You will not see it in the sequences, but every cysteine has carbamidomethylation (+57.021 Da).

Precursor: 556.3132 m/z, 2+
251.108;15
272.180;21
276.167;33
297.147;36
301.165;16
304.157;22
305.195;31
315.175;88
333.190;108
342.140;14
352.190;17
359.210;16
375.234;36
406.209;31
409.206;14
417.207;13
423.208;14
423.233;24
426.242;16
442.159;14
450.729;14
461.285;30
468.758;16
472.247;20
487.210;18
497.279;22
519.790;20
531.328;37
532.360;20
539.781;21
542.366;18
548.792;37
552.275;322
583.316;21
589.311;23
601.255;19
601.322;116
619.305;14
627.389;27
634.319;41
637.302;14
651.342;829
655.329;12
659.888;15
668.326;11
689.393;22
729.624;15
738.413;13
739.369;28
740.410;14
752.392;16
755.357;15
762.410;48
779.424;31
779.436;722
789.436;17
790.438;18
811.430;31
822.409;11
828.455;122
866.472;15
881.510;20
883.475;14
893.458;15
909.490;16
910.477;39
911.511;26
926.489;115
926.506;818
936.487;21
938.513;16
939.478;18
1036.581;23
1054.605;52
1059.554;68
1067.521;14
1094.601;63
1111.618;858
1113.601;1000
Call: GKFKVETFR [confident]
PTMs: none
Calculated mass: 1110.6186 Da
Matched intensity: 61%
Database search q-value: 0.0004
Taxon: Mus musculus
Ion assignments: 423.233 [y3], 552.275 [y4], 651.342 [y5], 779.436 [y6], 926.506 [y7], 1054.605 [y8], 333.190 [b3], 461.285 [b4], 689.393 [b6], 790.438 [b7], 406.209 [y3-NH3], 634.319 [y5-NH3], 762.410 [y6-NH3], 1036.581 [y8-H2O], 305.195 [a3], 1111.618 [precursor], 276.167 [int KF], 375.234 [int FKV]

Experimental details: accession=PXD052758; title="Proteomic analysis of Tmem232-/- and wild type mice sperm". Sampled organism(s): Mus musculus. Sample details: material: sperm from caudal epididymis; time: 8 weeks old; multiplexed genotypes: Tmem232 knockout and wild type. Enzyme: trypsin. Data were collected on timsTOF Pro. Where isotope peaks gave a fragment's charge, it was converted to its singly charged m/z.